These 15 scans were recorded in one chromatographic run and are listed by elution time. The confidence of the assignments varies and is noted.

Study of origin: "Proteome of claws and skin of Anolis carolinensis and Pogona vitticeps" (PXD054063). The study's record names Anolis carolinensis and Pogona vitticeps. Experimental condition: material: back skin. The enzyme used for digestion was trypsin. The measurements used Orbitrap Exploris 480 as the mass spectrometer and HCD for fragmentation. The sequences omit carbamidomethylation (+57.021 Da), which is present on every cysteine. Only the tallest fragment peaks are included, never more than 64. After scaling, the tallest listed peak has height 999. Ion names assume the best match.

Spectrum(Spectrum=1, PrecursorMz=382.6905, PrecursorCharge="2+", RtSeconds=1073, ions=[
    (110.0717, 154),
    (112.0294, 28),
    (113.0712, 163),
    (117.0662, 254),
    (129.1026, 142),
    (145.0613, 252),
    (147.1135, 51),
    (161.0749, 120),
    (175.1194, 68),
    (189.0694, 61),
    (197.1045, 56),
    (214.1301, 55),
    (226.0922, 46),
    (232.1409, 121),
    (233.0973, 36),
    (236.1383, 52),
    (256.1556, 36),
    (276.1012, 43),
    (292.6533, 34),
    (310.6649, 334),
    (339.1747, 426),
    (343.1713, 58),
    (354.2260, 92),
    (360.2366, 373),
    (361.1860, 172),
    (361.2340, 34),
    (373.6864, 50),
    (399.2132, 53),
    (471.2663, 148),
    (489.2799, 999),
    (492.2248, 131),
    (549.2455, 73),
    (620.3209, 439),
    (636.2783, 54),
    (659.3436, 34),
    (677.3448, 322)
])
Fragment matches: [(147.11, "y1"), (360.24, "y3"), (489.28, "y4"), (620.32, "y5"), (310.66, "y5(2+)"), (677.34, "y6"), (339.17, "y6(2+)"), (145.06, "b2"), (276.10, "b3"), (129.10, "y1-18"), (471.27, "y4-18"), (236.14, "y4-18(2+)"), (117.07, "a2"), (373.69, "parent-18(2+)"), (161.07, "internal-GM-28"), (189.07, "internal-GM"), (214.13, "internal-GR"), (343.17, "internal-EGR")]
Peptide: SGMEGRK
Assignment confidence: fairly confident, 85%
Close rivals: none
Share of listed intensity explained: 75% | Backbone bonds with an ion: 5 of 6 | Observed mass: 763.366 Da

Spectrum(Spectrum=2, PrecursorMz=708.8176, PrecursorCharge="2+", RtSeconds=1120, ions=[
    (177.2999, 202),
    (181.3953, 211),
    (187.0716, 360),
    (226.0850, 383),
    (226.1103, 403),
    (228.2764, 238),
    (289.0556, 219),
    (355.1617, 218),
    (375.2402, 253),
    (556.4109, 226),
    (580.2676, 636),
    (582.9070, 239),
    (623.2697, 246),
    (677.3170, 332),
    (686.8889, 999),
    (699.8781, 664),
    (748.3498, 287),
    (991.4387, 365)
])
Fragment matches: [(677.32, "y6"), (748.35, "y7"), (991.44, "y9"), (580.27, "y11(2+)"), (187.07, "b2"), (355.16, "b4")]
Peptide: ADAPADQASEGEQK
Assignment confidence: fairly confident, 90%
Close rivals: none
Share of listed intensity explained: 34% | Backbone bonds with an ion: 6 of 13 | Protein match: Myosin-binding protein C, fast-type isoform X1 (MYBPC2, A0A6J0UT60) | Observed mass: 1415.621 Da

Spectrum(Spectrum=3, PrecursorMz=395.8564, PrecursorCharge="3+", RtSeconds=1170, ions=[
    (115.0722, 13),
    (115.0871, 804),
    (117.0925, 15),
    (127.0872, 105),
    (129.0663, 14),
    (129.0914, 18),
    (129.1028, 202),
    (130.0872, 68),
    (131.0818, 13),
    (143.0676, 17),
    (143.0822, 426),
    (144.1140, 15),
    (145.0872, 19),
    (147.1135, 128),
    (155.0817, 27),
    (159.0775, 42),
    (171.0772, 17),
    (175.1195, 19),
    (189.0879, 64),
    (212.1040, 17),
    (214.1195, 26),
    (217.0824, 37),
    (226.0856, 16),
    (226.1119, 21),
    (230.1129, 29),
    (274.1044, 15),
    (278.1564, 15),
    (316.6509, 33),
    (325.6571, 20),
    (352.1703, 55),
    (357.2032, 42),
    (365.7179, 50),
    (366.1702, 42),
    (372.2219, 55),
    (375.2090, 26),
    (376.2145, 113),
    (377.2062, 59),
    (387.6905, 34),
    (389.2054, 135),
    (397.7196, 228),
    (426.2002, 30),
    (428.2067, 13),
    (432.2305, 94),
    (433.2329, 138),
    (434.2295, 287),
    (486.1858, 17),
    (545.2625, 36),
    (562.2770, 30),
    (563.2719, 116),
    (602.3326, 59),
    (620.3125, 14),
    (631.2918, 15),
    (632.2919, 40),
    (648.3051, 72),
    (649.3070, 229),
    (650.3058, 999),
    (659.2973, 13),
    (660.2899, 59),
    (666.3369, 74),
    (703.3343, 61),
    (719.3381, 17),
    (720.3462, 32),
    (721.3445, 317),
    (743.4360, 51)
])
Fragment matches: nothing assigned
Peptide: no peptide assigned
Observed mass: 1184.547 Da
Several fragments fit a peptide of similar m/z: AASEGPMK, 2+, precursor 395.69. Ions: b2 143.08, y1 147.11, b3 230.11, y3 375.21, y4 432.23, y6 648.31, y7 719.34

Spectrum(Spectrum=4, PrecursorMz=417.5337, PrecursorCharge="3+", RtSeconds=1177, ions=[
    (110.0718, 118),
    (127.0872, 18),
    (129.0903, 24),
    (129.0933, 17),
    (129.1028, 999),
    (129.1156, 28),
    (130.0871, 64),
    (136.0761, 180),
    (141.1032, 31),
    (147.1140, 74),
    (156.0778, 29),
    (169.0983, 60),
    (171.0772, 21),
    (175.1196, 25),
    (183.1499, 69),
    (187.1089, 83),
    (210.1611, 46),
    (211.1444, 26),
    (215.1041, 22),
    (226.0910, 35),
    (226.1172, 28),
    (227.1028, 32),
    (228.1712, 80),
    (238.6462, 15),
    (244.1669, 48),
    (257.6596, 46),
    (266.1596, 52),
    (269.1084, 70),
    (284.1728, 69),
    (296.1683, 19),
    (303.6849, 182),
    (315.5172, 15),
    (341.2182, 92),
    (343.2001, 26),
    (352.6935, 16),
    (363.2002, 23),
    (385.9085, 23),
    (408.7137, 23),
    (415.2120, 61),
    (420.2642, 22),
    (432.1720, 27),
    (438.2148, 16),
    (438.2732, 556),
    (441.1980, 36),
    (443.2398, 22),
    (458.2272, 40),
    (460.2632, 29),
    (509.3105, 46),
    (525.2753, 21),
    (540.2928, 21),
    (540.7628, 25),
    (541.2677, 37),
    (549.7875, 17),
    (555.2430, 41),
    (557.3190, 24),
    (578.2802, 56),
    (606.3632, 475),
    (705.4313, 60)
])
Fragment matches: [(147.11, "y1"), (284.17, "y2"), (415.21, "y3"), (578.28, "y4"), (343.20, "b3"), (458.23, "b4"), (129.10, "y1-18"), (130.09, "y1-17"), (226.12, "b2-18"), (227.10, "b2-17"), (441.20, "b4-17"), (555.24, "b5-17"), (110.07, "imm(H)"), (136.08, "imm(Y)")]
Peptide: KDVDNTYMHK
Assignment confidence: fairly confident, 95%
Close rivals: none
Share of listed intensity explained: 41% | Backbone bonds with an ion: 6 of 9 | Protein match: Keratin, type II cytoskeletal 75-like isoform X1 (LOC110090289, A0A6J0VFU1) | Observed mass: 1249.579 Da
Probable second peptide in the scan: KVPAPPPK, 2+, precursor 417.27. Ions: b2 228.17, y2 244.17, y3 341.22, y4 438.27, y5 509.31, y6 606.36, y7 705.43

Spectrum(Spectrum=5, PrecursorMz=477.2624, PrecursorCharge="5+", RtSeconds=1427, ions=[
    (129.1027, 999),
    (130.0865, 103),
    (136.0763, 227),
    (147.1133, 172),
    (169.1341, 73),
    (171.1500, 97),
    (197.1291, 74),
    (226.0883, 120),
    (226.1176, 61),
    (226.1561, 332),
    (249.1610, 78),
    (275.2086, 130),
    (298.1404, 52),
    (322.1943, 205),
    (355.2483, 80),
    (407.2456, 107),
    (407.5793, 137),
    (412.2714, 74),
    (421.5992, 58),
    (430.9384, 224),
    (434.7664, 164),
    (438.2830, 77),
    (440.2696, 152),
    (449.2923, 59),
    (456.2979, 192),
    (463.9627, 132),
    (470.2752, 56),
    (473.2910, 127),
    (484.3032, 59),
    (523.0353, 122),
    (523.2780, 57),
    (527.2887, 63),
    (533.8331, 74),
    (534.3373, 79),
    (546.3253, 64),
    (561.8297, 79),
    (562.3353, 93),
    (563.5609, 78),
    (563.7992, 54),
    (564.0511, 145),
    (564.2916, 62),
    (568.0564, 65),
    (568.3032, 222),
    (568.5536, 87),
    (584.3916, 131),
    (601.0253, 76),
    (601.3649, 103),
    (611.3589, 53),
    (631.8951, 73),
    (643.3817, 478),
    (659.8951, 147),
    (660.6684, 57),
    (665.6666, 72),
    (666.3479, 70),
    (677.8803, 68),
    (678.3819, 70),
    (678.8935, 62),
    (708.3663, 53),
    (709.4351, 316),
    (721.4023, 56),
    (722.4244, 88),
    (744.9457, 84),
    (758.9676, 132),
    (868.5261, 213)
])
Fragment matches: [(147.11, "y1"), (275.21, "y2"), (643.38, "y5"), (322.19, "y5(2+)"), (868.53, "y7"), (434.77, "y7(2+)"), (677.88, "y11(2+)"), (721.40, "y12(2+)"), (129.10, "y1-18"), (130.09, "y1-17"), (722.42, "y6-18"), (249.16, "a2"), (136.08, "imm(Y)"), (678.38, "y11(2+) M+1")]
Peptide: LYDNHIGKSPNFQKPRPDKK
Assignment confidence: leaning, 80%
Close rivals: none
Observed mass: 2381.276 Da

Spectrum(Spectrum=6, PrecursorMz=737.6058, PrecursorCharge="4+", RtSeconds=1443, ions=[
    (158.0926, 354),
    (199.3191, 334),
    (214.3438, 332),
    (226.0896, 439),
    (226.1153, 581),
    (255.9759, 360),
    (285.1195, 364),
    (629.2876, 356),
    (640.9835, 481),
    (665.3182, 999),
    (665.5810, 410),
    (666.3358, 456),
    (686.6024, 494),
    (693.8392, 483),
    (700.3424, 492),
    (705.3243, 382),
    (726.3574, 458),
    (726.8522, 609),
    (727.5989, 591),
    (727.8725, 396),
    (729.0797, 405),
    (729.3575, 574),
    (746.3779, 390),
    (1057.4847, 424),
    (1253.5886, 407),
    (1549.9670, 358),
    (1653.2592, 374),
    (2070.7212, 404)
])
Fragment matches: nothing assigned
Peptide: no confident match
Observed mass: 2946.394 Da

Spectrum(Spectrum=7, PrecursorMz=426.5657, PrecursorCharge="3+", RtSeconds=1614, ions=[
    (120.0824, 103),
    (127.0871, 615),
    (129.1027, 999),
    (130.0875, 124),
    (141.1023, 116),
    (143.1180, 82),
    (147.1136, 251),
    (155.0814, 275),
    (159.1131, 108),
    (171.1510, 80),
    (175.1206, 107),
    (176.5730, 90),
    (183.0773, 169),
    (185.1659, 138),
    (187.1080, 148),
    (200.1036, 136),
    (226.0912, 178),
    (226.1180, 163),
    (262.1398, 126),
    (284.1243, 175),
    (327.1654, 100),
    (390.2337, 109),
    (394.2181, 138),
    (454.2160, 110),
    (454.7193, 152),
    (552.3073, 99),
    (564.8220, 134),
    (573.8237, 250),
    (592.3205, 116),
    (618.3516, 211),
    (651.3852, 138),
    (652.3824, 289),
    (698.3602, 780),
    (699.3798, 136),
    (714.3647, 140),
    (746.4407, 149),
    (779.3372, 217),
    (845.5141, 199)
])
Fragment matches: [(147.11, "y1"), (262.14, "y2"), (390.23, "y3"), (618.35, "y5"), (746.44, "y6"), (845.51, "y7"), (573.82, "y10(2+)"), (129.10, "y1-18"), (130.09, "y1-17"), (187.11, "y3-17(2+)"), (564.82, "y10-18(2+)")]
Peptide: MDSVVKDIKDK
Assignment confidence: confident, 98%
Close rivals: none
Share of listed intensity explained: 35% | Backbone bonds with an ion: 7 of 10 | Protein match: Receptor expression-enhancing protein (REEP5, A0A6J0SH55) | Observed mass: 1276.675 Da

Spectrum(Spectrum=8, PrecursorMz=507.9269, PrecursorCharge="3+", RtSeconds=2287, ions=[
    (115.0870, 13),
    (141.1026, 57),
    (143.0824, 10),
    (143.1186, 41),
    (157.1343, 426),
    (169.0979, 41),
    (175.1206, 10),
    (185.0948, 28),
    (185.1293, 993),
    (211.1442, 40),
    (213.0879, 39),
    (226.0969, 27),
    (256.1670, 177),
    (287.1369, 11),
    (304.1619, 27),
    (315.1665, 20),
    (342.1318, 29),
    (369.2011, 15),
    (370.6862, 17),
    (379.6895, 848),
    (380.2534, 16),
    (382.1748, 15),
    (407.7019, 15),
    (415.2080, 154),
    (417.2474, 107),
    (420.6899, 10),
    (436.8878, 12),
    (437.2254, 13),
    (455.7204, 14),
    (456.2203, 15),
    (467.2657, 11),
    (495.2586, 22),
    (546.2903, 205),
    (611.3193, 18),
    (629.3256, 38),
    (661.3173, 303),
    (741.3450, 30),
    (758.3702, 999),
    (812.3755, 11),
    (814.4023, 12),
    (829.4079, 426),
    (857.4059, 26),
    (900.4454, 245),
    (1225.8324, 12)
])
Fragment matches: nothing assigned
Peptide: none found
Observed mass: 1520.759 Da
Several fragments fit a peptide of similar m/z: LAAPDELRE, 2+, precursor 507.27. Ions: b2 185.13, b3 256.17, y2 304.16, y3 417.25, y4 546.29, y5 661.32, y6 758.37, y7 829.41, y8 900.45

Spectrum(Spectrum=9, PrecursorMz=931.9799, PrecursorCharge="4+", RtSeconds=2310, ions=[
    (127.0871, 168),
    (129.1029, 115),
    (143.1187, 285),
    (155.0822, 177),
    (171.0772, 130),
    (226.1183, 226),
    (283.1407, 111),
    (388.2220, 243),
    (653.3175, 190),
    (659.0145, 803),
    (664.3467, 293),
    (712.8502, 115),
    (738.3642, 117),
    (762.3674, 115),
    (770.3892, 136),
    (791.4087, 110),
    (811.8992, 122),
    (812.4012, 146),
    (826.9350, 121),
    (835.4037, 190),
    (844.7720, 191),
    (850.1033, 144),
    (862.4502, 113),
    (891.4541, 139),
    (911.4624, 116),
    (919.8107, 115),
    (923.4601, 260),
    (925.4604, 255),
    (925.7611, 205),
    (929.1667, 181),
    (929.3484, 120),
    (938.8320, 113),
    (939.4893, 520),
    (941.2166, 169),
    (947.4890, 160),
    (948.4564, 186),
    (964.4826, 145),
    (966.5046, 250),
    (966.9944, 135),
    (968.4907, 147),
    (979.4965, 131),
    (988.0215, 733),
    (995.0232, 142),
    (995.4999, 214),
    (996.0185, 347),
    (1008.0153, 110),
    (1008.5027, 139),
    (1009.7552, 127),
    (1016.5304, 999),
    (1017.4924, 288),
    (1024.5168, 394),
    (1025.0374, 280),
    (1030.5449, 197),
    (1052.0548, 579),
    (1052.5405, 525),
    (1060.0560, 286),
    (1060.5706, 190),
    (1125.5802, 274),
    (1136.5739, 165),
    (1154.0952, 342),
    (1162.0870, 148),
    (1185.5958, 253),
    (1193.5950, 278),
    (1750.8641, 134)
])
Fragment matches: nothing assigned
Peptide: no confident match
Observed mass: 3723.890 Da

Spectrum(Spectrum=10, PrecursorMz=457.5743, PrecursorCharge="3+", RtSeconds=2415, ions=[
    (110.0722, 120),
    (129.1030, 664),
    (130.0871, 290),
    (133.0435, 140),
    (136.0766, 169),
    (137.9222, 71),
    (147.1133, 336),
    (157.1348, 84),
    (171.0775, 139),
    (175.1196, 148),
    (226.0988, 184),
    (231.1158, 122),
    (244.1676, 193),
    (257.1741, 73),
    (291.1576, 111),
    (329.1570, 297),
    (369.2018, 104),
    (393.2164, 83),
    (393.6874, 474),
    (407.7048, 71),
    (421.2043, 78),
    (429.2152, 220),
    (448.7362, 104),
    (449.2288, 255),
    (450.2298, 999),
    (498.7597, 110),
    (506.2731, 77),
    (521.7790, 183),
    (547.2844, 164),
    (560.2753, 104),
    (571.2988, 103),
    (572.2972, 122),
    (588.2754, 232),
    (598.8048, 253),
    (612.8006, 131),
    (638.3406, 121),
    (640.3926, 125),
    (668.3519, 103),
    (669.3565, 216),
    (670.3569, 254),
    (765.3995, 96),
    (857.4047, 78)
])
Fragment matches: [(147.11, "y1"), (521.78, "y8(2+)"), (329.16, "b3"), (393.69, "b6(2+)"), (450.23, "b7(2+)"), (498.76, "b8(2+)"), (547.28, "b9(2+)"), (612.80, "b10(2+)"), (129.10, "y1-18"), (130.09, "y1-17"), (598.80, "y10-18(2+)"), (571.30, "internal-WRDL")]
Peptide: RGDWRDLPPMK
Assignment confidence: fairly confident, 90%
Close rivals: none
Share of listed intensity explained: 50% | Backbone bonds with an ion: 6 of 10 | Observed mass: 1369.701 Da

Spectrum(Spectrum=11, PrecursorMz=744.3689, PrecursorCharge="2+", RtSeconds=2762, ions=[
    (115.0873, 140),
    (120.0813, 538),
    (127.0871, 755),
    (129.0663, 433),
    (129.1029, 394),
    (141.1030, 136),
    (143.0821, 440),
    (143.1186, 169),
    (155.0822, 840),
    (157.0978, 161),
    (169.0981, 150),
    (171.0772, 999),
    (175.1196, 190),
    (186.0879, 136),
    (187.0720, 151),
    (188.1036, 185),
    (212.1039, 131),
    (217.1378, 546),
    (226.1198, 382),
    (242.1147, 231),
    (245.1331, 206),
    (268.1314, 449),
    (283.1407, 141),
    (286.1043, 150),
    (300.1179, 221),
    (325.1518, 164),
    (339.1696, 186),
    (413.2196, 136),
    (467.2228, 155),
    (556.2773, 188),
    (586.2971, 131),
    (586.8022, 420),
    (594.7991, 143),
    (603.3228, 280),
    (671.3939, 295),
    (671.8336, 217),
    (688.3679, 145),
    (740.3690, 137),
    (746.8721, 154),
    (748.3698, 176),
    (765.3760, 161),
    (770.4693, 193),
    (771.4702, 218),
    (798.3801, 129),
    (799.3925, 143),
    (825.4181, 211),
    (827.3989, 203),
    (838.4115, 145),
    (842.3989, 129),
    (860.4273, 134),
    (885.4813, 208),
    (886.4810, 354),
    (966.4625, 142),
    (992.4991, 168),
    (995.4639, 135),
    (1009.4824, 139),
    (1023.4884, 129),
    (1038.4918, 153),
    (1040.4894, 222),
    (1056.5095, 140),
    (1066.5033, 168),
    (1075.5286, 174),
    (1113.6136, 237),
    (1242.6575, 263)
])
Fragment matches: nothing assigned
Peptide: no confident match
Observed mass: 1486.723 Da

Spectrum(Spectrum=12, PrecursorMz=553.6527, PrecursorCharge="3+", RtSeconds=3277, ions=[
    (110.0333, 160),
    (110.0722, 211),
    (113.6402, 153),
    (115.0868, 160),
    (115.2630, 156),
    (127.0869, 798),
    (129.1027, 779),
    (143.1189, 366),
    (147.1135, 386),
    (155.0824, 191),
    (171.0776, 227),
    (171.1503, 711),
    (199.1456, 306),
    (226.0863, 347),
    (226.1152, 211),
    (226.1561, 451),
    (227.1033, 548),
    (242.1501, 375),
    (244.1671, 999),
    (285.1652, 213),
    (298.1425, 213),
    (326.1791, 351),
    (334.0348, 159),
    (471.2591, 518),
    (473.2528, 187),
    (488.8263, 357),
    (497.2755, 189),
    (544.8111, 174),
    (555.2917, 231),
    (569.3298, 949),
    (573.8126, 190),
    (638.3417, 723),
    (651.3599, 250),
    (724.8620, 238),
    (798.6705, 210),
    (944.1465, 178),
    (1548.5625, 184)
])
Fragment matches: nothing assigned
Peptide: not identified
Observed mass: 1657.936 Da

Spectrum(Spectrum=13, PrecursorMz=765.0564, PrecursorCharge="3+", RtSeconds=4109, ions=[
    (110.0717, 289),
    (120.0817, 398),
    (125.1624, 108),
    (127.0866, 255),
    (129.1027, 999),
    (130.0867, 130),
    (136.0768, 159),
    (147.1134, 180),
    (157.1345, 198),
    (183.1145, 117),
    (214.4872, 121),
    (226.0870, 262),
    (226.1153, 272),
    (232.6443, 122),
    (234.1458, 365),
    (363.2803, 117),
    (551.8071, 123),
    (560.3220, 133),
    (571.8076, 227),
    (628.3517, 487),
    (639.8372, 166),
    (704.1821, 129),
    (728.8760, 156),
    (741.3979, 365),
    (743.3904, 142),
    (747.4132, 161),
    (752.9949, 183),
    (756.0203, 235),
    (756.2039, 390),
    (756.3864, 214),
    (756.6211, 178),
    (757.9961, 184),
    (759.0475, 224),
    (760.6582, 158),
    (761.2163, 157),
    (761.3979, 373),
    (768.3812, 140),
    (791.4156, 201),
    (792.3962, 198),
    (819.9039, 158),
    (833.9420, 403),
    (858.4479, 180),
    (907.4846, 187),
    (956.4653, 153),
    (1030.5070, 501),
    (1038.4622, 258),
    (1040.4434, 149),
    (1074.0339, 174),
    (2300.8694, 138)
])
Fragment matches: [(147.11, "y1"), (234.15, "y2"), (1038.46, "y9"), (571.81, "b10(2+)"), (628.35, "b11(2+)"), (741.40, "b13(2+)"), (833.94, "b15(2+)"), (907.48, "b16(2+)"), (1030.51, "b18(2+)"), (1074.03, "b19(2+)"), (129.10, "y1-18"), (130.09, "y1-17"), (761.40, "b14-17(2+)"), (759.05, "parent-18(3+)"), (120.08, "imm(F)"), (136.08, "imm(Y)")]
Peptide: (-17.03)-QRYRVLNASAIPEGQFMDSK
Assignment confidence: fairly confident, 90%
Close rivals: none
Share of listed intensity explained: 48% | Backbone bonds with an ion: 7 of 19 | Observed mass: 2292.147 Da

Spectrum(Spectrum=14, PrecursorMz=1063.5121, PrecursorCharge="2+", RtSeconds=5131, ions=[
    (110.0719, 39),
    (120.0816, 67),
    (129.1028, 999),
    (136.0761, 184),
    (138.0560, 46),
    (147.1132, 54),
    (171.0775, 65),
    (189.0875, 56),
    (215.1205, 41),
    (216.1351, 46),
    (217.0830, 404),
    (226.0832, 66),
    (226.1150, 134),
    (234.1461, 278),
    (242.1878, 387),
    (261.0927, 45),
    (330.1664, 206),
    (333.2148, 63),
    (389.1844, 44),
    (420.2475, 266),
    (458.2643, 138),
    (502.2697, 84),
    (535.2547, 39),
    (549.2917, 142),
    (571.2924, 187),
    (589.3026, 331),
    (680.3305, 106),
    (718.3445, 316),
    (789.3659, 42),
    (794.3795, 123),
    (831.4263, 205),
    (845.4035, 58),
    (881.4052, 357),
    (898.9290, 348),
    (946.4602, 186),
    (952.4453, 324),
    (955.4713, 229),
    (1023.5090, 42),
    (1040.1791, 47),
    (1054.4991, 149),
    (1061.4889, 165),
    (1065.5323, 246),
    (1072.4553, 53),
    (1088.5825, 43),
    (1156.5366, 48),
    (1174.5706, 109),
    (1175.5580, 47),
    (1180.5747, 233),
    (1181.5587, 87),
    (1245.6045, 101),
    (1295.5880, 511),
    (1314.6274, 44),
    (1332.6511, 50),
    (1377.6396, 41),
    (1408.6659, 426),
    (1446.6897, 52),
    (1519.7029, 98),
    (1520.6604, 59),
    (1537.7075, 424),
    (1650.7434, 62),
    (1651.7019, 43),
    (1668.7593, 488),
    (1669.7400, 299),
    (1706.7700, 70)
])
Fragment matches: [(147.11, "y1"), (234.15, "y2"), (333.21, "y3"), (420.25, "y4"), (549.29, "y5"), (680.33, "y6"), (794.38, "y7"), (881.41, "y8"), (952.45, "y9"), (1065.53, "y10"), (1295.59, "y12"), (1408.67, "y13"), (1537.71, "y14"), (1668.76, "y15"), (898.93, "y16(2+)"), (955.47, "y17(2+)"), (217.08, "b2"), (330.17, "b3"), (458.26, "b4"), (589.30, "b5"), (718.34, "b6"), (831.43, "b7"), (946.46, "b8"), (1061.49, "b9"), (1174.57, "b10"), (1245.60, "b11"), (1332.65, "b12"), (1446.69, "b13"), (789.37, "b14(2+)"), (1706.77, "b15"), (129.10, "y1-18"), (216.14, "y2-18"), (1519.70, "y14-18"), (1650.74, "y15-18"), (571.29, "b5-18"), (1314.63, "b12-18"), (189.09, "a2"), (1054.50, "parent-18(2+)"), (242.19, "internal-LK"), (261.09, "internal-ME"), (389.18, "internal-KME"), (502.27, "internal-ELKM")]
Peptide: SELKMEIDDLASNMESVSK
Assignment confidence: confident, 99%
Close rivals: none
Share of listed intensity explained: 83% | Backbone bonds with an ion: 17 of 18 | Observed mass: 2125.010 Da

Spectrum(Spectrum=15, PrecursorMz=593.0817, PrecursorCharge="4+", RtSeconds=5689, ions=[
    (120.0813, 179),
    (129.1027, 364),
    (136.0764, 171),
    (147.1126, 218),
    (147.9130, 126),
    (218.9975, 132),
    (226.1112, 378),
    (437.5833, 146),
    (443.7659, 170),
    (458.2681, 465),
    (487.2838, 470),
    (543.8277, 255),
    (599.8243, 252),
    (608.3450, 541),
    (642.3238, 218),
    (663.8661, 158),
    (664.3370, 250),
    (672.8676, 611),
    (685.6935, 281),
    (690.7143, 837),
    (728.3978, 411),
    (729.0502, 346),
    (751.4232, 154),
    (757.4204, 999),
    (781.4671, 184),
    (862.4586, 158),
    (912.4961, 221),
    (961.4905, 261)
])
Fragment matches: [(443.77, "y8(2+)"), (487.28, "y9(2+)"), (543.83, "y10(2+)"), (608.35, "y11(2+)"), (672.87, "y12(2+)"), (690.71, "y18(3+)"), (728.40, "y19(3+)"), (757.42, "y20(3+)"), (781.47, "b7"), (912.50, "b8"), (599.82, "y11-17(2+)"), (663.87, "y12-18(2+)")]
Peptide: VSIPRDIMLEELSLLSNRGAR
Assignment confidence: confident, 99%
Close rivals: none
Share of listed intensity explained: 57% | Backbone bonds with an ion: 10 of 20 | Observed mass: 2368.298 Da